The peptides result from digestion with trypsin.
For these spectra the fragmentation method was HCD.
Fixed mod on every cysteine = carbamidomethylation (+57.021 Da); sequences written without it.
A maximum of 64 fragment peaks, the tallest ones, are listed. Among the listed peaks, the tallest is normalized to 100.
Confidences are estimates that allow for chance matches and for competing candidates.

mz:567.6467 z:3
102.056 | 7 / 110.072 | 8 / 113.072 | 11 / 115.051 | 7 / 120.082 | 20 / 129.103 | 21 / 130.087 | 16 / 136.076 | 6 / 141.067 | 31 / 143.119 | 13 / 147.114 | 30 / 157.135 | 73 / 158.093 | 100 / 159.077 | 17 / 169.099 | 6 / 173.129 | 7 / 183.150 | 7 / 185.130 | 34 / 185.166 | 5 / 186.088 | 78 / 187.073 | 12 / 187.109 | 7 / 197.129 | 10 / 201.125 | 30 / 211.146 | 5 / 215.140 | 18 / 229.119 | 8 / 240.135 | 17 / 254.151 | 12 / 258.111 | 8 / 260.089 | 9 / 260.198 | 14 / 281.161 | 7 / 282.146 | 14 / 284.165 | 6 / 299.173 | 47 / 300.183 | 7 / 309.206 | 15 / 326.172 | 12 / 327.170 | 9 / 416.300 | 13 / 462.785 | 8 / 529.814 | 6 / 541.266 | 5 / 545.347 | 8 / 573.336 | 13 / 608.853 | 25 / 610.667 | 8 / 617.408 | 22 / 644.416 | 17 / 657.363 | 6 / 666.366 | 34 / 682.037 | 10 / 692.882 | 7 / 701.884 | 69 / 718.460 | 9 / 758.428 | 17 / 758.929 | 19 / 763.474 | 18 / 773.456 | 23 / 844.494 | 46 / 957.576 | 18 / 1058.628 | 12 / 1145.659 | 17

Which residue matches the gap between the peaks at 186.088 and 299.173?
The step is 113.085; leucine or isoleucine (L/I) has residue mass 113.084 and matches it.

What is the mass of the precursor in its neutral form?
Computed: 1699.918 Da. Method: (m/z − 1.00728) × 3.

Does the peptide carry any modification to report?
Yes, this peptide carries deamidation on N5.

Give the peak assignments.
y1 at 147.114, y2 at 260.198, y3 at 416.300, y4 at 545.347, y5 at 644.416, y6 at 773.456, y7 at 844.494, y8 at 957.576, y9 at 1058.628, y9++ at 529.814, y10 at 1145.659, y10++ at 573.336, y11++ at 608.853, y12++ at 666.366, y13++ at 701.884, y14++ at 758.428, b2 at 186.088, b3 at 299.173, y1-H2O at 129.103, y1-NH3 at 130.087, y12-H2O++ at 657.363, y13-H2O++ at 692.882, b3-H2O at 281.161, b3-NH3 at 282.146, a2 at 158.093, internal AS-H2O at 141.067, internal AI-CO at 157.135, internal AS at 159.077, internal AI at 185.130, internal AN(deam) at 187.073, internal TL-H2O at 197.129, internal EV-CO at 201.125, internal TL at 215.140, internal EV at 229.119, internal AN(deam)A at 258.111, imm(E) at 102.056, y14++ isotope at 758.929

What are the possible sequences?
NAIAN(deam)ASTLAEVERLK [99%]

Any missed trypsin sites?
n = 1; after R14.

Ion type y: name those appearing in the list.
y1, y2, y3, y4, y5, y6, y7, y8, y9, y10, y11, y12, y13 and y14.

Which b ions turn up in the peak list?
b2 and b3.